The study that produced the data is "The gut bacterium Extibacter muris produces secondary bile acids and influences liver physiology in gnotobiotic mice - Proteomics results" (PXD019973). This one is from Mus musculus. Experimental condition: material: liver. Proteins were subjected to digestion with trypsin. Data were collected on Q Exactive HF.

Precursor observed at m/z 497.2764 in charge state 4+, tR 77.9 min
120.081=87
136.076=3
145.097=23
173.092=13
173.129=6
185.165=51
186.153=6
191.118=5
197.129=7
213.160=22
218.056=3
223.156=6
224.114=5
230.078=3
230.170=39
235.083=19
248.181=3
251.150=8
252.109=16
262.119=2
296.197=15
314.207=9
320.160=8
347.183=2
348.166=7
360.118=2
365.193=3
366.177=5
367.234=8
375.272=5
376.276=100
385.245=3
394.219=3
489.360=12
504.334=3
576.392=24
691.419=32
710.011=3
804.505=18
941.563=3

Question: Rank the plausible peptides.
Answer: VITAFNDGLNHLDSLK[TMT6plex]
Chance of being right: 99%

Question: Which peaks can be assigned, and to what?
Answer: 376.276: y1 | 489.360: y2 | 576.392: y3 | 691.419: y4 | 804.505: y5 | 941.563: y6 | 213.160: b2 | 314.207: b3 | 385.245: b4 | 296.197: b3-18 | 367.234: b4-18 | 185.165: a2 | 145.097: internal TA-28 | 173.092: internal TA | 223.156: internal HL-28 | 224.114: internal NH-28 | 230.078: internal ND | 251.150: internal HL | 252.109: internal NH | 262.119: internal FN | 320.160: internal TAF | 365.193: internal LNH | 366.177: internal HLD | 120.081: F immonium | 230.170: intact tag

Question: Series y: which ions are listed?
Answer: y1, y2, y3, y4, y5 and y6.

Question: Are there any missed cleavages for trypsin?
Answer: There are none.

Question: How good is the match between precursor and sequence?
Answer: Compared with the calculated m/z (497.2769), the error amounts to -1.0 ppm.

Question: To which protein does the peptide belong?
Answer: Hemoglobin subunit beta-1 (Hbb-b1, P02088), residues 68 to 83; the same sequence is also encoded elsewhere (other genes: 2).